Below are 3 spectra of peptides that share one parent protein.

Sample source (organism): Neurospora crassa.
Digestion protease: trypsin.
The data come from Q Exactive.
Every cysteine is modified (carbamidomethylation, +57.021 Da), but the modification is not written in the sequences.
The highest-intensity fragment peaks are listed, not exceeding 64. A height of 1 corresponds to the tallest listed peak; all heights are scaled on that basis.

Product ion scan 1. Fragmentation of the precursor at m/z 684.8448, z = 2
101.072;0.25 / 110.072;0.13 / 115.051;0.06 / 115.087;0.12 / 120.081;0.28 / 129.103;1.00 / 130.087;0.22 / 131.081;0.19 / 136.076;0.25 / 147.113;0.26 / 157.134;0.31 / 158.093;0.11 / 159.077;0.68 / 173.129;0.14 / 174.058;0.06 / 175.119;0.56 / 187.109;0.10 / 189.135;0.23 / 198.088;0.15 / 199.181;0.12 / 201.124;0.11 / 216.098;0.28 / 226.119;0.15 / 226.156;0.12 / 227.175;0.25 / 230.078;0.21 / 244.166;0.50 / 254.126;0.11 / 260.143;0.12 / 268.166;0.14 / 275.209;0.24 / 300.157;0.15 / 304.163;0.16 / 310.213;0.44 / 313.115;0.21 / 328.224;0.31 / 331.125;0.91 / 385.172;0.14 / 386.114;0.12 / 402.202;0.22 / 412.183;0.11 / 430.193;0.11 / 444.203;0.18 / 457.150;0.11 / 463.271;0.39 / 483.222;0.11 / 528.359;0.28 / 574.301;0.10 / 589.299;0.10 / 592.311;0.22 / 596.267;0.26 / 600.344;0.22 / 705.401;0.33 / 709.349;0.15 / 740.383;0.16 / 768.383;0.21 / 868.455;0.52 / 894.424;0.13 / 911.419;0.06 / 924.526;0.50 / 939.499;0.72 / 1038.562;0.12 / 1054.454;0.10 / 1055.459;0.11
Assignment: TGGDVAYLEGMKK [firm]
Peak identities: y1-H2O+ 129.103 | b4+ 331.125 | y8+ 939.499 | b2+ 159.077 | y7+ 868.455 | y4+ 463.271 | y6+ 705.401 | b3+ 216.098 | y1+ 147.113 | imm(Y) 136.076 | y2+ 275.209 | a5+ 402.202 | y1-NH3+ 130.087 | y5+ 592.311 | internal GGD 230.078 | b4-H2O+ 313.115 | a2+ 131.081 | internal LEG 300.157 | b3-H2O+ 198.088 | y9+ 1038.562 | b6-H2O+ 483.222 | b5+ 430.193 | b5-H2O+ 412.183 | y5-H2O+ 574.301

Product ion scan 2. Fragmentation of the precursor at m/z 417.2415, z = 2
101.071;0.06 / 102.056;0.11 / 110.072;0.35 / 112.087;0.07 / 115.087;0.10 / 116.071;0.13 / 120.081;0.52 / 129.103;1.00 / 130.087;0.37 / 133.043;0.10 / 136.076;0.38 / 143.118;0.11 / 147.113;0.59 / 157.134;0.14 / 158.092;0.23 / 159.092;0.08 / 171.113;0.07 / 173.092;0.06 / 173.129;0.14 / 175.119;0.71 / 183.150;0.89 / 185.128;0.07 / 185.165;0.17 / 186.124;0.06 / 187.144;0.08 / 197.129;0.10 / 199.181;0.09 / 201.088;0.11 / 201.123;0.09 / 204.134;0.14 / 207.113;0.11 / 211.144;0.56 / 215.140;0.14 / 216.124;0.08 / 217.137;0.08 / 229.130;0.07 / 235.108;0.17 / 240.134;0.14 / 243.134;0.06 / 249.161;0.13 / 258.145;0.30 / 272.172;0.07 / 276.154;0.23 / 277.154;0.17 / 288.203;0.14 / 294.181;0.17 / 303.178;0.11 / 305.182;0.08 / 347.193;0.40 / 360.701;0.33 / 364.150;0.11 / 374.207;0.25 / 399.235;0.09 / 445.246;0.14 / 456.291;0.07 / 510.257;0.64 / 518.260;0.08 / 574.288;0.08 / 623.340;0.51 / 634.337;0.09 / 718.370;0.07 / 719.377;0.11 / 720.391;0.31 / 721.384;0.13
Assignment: LPLYAEK [firm]
Peak identities: y1-H2O+ 129.103 | a2+ 183.150 | y4+ 510.257 | y1+ 147.113 | b2+ 211.144 | y5+ 623.340 | y3+ 347.193 | imm(Y) 136.076 | y1-NH3+ 130.087 | y6++ 360.701 | y6+ 720.391 | y2-H2O+ 258.145 | internal PLY 374.207 | y2+ 276.154 | internal LY 277.154 | internal YA 235.108 | internal PLYA 445.246 | internal LY-CO 249.161 | internal YA-CO 207.113 | internal YAE 364.150 | imm(E) 102.056 | internal AE 201.088 | internal PLYAE 574.288 | internal AE-CO 173.092

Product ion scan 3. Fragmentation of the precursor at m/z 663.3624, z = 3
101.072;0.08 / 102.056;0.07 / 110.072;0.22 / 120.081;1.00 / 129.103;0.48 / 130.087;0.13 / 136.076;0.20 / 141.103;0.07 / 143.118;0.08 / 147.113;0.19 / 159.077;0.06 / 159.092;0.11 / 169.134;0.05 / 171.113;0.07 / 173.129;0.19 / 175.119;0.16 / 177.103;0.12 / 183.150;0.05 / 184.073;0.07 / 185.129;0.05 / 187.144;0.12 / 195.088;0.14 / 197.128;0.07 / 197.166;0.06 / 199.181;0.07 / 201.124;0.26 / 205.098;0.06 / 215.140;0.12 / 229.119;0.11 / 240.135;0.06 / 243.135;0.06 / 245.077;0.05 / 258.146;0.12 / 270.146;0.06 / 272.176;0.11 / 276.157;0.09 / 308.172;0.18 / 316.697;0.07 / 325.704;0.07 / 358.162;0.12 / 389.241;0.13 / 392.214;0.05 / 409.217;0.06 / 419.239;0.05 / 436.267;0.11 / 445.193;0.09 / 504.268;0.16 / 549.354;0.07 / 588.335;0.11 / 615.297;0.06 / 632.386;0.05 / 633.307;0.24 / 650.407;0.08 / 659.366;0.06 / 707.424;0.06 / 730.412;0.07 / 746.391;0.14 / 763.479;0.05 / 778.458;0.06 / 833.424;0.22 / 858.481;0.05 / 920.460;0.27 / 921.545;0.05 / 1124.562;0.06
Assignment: KIGHITLTGFSSIEDLEK [firm]
Peak identities: imm(F) 120.081 | y1-H2O+ 129.103 | y8+ 920.460 | internal SI 201.124 | y5+ 633.307 | y7+ 833.424 | imm(H) 110.072 | y1+ 147.113 | internal SI-CO 173.129 | internal IGH 308.172 | y4+ 504.268 | y6+ 746.391 | internal GH 195.088 | y1-NH3+ 130.087 | y3+ 389.241 | internal IT-CO 187.144 | internal IT 215.140 | internal GF-CO 177.103 | y2-H2O+ 258.146 | internal IED 358.162 | internal DL 229.119 | b4+ 436.267 | internal SIED 445.193 | y2+ 276.157 | b6+ 650.407 | internal IG-CO 143.118 | internal IT-H2O 197.128 | b6++ 325.704 | b6-H2O++ 316.697 | imm(E) 102.056 | internal IG 171.113 | b5+ 549.354 | b3-H2O++ 141.103 | internal IE 243.135 | y10+ 1124.562 | internal GF 205.098 | internal TG 159.077 | y5-H2O+ 615.297 | b9+ 921.545 | b7+ 763.479 | internal ED 245.077 | b4-NH3+ 419.239 | b6-H2O+ 632.386

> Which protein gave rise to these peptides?
Phosphoribosylaminoimidazole carboxylase (NCU03194, Q7SGX5).

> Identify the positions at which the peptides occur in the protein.
LPLYAEK (205-211), KIGHITLTGFSSIEDLEK (392-409), TGGDVAYLEGMKK (619-631).

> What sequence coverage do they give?
38 of 633 residues; coverage 6%.